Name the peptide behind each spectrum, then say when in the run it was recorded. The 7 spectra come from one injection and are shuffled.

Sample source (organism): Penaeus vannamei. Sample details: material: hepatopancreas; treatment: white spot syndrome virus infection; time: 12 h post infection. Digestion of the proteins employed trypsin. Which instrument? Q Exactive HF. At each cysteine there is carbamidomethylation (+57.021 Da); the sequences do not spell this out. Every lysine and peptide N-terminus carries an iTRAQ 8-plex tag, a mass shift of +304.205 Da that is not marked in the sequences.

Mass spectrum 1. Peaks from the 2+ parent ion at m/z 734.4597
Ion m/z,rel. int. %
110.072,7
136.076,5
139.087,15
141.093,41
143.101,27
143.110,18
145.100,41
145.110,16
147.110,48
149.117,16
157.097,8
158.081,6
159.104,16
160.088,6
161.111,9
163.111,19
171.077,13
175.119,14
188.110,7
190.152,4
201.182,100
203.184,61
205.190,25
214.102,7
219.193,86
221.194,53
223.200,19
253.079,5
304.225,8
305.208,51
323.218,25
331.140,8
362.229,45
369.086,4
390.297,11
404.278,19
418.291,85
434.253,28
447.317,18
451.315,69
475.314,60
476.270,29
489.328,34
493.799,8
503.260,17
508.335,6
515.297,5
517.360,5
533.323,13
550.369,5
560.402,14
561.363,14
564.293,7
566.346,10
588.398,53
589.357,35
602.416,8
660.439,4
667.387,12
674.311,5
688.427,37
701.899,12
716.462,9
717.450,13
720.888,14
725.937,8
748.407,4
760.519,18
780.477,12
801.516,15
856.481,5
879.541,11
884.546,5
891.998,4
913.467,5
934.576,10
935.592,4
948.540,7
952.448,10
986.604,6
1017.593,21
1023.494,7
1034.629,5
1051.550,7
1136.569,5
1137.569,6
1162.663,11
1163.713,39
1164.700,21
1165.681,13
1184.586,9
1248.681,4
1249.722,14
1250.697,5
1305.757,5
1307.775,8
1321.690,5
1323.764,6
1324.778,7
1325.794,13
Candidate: GNIVLTDK (0.90)
Annotated peaks:
- y1, 451.315
- intact tag, 305.208
- b1, 362.229
- b4, 688.427
- b3, 589.357
- b2, 476.270
- b7, 1017.593
- b5, 801.516
- a3, 561.363
- y3, 667.387
- y4, 780.477
- y5, 879.541
- y2, 566.346
- precursor-NH3^2+, 725.937
- b6-H2O, 884.546
RT (min): 31.8

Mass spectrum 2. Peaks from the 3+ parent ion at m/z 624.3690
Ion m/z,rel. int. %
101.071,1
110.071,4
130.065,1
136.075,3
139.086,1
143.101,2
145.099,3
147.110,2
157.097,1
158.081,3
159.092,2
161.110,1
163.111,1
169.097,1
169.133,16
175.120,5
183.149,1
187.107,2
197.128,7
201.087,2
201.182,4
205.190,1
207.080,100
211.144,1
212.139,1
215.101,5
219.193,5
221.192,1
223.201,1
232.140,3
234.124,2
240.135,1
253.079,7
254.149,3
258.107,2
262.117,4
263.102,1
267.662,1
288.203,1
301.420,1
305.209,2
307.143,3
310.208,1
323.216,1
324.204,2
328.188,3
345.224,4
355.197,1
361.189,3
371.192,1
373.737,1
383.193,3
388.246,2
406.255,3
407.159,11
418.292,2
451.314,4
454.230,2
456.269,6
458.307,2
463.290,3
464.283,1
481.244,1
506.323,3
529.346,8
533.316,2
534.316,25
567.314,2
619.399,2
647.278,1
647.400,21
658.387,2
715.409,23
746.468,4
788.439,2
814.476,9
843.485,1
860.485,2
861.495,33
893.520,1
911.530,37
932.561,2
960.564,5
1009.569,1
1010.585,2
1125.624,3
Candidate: TGAIVDVPVGEAILGR (0.99)
Annotated peaks:
- y9, 911.530
- b6, 861.495
- b3, 534.316
- y7, 715.409
- b4, 647.400
- internal-VP-CO, 169.133
- y8, 814.476
- y5, 529.346
- internal-VP, 197.128
- y9^2+, 456.269
- b7, 960.564
- internal-VD, 215.101
- y1, 175.120
- y3, 345.224
- b5, 746.468
- y2, 232.140
- internal-PVGE, 383.193
- y11, 1125.624
- internal-IVD, 328.188
- internal-PVG, 254.149
- a3, 506.323
- b1, 406.255
- y4, 458.307
- internal-PVGEA, 454.230
- y10, 1010.585
- internal-VD-CO, 187.107
- internal-EA, 201.087
- internal-GEA, 258.107
- y6, 658.387
- internal-PVGEAI, 567.314
- y9-H2O, 893.520
- internal-VG, 157.097
- b6-H2O, 843.485
- internal-GEAI, 371.192
RT (min): 51.2

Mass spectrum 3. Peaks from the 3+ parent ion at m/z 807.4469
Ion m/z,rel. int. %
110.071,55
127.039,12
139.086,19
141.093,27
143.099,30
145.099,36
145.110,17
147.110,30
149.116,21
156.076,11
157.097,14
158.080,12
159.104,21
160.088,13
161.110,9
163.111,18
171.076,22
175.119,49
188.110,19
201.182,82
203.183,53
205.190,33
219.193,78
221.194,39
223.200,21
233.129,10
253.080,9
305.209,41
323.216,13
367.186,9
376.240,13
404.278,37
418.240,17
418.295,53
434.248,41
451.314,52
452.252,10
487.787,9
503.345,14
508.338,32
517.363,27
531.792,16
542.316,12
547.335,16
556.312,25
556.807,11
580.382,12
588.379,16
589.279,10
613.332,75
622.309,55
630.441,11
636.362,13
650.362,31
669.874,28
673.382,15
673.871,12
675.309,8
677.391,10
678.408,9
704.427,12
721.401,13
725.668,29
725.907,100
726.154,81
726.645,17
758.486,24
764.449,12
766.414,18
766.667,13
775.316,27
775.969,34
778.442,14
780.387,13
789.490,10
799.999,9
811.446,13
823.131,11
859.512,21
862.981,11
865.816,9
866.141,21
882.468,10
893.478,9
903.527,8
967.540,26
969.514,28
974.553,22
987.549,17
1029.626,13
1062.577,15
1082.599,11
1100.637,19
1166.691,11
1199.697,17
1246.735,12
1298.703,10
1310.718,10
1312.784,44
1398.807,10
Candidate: VVGTQNAHNLISASTDGK (0.99)
Annotated peaks:
- b9^2+, 613.332
- Imm-H, 110.071
- y1, 451.314
- b1, 404.278
- y2, 508.338
- y7, 969.514
- b10^2+, 669.874
- b8^2+, 556.312
- b7, 974.553
- b2, 503.345
- y5, 811.446
- y8, 1082.599
- y6, 882.468
- b6, 903.527
RT (min): 34.4

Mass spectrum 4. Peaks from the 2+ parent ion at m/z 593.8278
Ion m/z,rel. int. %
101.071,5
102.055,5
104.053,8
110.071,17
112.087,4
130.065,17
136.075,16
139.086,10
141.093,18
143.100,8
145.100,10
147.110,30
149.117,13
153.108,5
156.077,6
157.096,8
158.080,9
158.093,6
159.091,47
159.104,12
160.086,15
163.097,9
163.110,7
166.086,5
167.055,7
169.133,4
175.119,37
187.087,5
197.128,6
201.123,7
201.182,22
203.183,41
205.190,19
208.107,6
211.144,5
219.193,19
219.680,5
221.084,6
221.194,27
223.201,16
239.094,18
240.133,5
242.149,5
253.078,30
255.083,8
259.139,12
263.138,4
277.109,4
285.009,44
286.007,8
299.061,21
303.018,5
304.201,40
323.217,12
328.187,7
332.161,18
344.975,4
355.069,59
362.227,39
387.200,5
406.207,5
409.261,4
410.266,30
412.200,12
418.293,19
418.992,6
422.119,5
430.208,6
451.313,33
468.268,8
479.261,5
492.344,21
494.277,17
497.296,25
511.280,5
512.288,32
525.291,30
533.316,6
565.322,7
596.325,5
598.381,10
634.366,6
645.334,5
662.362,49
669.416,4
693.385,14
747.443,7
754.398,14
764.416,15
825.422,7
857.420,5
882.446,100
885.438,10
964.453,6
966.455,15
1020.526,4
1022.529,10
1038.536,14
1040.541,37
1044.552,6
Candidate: GYPAAFTR (0.98)
Annotated peaks:
- y6, 662.362
- b1, 362.227
- y1, 175.119
- b2, 525.291
- a2, 497.296
- y4, 494.277
- Imm-Y, 136.075
- b5, 764.416
- b4, 693.385
- y2-NH3, 259.139
- y7, 825.422
- y1-NH3, 158.093
- y6-NH3, 645.334
- y3-NH3, 406.207
- Imm-R-NH3, 112.087
RT (min): 54.2

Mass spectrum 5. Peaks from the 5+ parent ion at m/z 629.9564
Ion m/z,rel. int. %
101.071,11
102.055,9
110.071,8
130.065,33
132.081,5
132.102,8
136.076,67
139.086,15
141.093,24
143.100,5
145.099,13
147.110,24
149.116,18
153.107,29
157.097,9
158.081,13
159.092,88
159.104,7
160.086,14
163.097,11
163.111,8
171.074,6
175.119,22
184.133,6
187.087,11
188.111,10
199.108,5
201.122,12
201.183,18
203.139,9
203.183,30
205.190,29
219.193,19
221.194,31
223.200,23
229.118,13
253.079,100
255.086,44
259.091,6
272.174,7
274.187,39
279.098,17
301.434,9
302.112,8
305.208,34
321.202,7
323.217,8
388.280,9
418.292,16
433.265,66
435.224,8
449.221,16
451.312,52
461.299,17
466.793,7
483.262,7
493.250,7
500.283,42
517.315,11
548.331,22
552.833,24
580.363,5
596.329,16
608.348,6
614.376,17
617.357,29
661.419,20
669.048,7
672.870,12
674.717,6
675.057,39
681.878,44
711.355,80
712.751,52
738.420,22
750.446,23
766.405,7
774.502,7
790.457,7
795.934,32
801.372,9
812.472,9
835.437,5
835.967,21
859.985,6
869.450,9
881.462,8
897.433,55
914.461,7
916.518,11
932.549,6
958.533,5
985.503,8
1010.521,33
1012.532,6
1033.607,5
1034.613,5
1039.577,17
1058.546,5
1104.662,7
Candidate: QYDWLIKDLEEATKPEVR (0.99)
Annotated peaks:
- Imm-W, 159.092
- b3, 711.355
- Imm-Y, 136.076
- b1, 433.265
- b4, 897.433
- y13^3+, 712.751
- y9^2+, 681.878
- y4, 500.283
- y2, 274.187
- y12^3+, 675.057
- b5, 1010.521
- y11^2+, 795.934
- y8^2+, 617.357
- y7^2+, 552.833
- y14^3+, 750.446
- internal-KD, 548.331
- y10^2+, 738.420
- y1, 175.119
- b8^2+, 835.967
- internal-IKD, 661.419
- internal-YD, 279.098
- b2, 596.329
- internal-DL, 229.118
- y9-H2O^2+, 672.870
- internal-DL-CO, 201.122
- Imm-Q, 101.071
- y6^2+, 517.315
- y15^3+, 812.472
- Imm-E, 102.055
- internal-DW, 302.112
- internal-KDLE, 790.457
- y5^2+, 466.793
- internal-LIKD, 774.502
- y7, 1104.662
- y8-H2O^2+, 608.348
- internal-EE, 259.091
RT (min): 54.0

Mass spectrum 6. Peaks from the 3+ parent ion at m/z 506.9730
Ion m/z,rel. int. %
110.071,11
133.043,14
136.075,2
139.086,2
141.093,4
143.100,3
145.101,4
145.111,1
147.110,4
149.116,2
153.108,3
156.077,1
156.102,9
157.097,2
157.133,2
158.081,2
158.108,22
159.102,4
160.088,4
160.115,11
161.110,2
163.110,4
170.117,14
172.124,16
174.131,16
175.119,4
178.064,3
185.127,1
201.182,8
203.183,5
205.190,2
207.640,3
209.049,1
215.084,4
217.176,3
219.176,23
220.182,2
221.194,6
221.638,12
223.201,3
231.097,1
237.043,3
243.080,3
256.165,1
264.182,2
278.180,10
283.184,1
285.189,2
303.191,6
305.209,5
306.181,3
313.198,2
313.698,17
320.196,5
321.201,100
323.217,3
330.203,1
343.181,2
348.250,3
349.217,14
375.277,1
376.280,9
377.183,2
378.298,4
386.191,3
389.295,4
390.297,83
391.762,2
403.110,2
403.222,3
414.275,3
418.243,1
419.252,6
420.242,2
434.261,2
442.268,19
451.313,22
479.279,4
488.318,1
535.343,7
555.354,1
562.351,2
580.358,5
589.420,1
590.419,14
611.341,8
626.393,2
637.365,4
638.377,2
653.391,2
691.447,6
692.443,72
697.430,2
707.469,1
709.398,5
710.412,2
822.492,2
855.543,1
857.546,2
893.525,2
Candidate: HIAAIEEK (0.99)
Annotated peaks:
- y1, 451.313
- b1, 442.268
- b3^2+, 313.698
- b4^2+, 349.217
- b1^2+, 221.638
- Imm-H, 110.071
- b2^2+, 278.180
- intact tag, 305.209
- y3, 709.398
- y2, 580.358
- a1, 414.275
- b4, 697.430
- y2-H2O, 562.351
- b3, 626.393
- y4, 822.492
- y5, 893.525
- b2, 555.354
RT (min): 26.6

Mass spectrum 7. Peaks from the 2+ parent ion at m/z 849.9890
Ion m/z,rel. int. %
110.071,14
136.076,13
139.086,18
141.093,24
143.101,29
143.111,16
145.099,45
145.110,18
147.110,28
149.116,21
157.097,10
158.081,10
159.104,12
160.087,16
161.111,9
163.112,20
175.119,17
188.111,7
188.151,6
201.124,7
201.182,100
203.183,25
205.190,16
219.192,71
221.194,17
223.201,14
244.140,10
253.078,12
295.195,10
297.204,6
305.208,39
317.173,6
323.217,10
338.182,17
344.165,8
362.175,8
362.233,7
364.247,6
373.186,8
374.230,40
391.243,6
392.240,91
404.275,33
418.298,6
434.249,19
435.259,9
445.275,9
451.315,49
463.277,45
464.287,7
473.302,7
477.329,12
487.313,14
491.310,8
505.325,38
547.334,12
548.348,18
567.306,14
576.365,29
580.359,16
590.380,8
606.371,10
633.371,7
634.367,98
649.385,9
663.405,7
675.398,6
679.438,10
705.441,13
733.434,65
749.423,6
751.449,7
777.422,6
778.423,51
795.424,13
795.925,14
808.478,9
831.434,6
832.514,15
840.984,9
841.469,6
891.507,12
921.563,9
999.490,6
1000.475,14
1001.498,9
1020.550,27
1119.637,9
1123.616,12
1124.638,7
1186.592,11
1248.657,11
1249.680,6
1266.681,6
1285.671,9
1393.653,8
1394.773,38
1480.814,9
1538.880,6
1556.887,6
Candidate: SAISDIEVEK (0.99)
Annotated peaks:
- b1, 392.240
- b5, 778.423
- y1, 451.315
- b2, 463.277
- b3, 576.365
- b7, 1020.550
- y2, 580.359
- y7, 1123.616
- b6, 891.507
- b9, 1248.657
- y3, 679.438
- b2-H2O, 445.275
- b8, 1119.637
- y5, 921.563
- precursor-H2O^2+, 840.984
- y4, 808.478
- b4, 663.405
- a1, 364.247
- precursor-NH3^2+, 841.469
RT (min): 36.1